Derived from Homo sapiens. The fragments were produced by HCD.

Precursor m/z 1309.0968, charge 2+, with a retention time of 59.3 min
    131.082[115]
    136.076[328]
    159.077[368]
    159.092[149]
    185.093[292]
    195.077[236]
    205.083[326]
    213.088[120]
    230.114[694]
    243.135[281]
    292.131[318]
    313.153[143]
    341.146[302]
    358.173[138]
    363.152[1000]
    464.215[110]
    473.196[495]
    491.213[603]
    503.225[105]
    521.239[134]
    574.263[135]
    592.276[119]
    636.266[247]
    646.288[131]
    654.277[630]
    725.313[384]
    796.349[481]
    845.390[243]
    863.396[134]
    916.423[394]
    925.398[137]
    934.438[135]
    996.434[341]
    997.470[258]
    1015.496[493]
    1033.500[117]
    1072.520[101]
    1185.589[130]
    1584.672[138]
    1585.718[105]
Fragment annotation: 205.083 = y_2 +AD | 363.152 = y_4 +TG | 491.213 = y_5 +Q | 654.277 = y_6 +Y | 725.313 = y_7 +A | 796.349 = y_8 +A | 925.398 = y_9 +E | 996.434 = y_10 +A | 1584.672 = y_16 | 243.135 = b_2 +LE | 863.396 = b_7 | 934.438 = b_8 +A | 1033.500 = b_9 +V | 473.196 = y_5-H2O | 636.266 = y_6-H2O | 845.390 = b_7-H2O | 916.423 = b_8-H2O | 1015.496 = b_9-H2O | 1072.520 = b_10-H2O | 1185.589 = b_11-H2O | 131.082 = internal TG-CO | 159.077 = internal TG | 230.114 = internal QT | 292.131 = internal YQ | 358.173 = internal QTGA | 464.215 = internal AYQT | 136.076 = immonium Y | 159.092 = immonium W
Ranked matches:
#1 LETTWMTAVGLSEMAAEAAYQTGAD (confidence 0.99)
Modified residues: none
Chemical formula: C112H173N27O41S2
From protein: Diablo IAP-binding mitochondrial protein (DIABLO, Q9NR28)
Location: 153-177
Measured neutral mass: 2616.179 Da
Residues the ladder does not order: L1-E2, T3-T7, G10-A15, T22-G23, A24-D25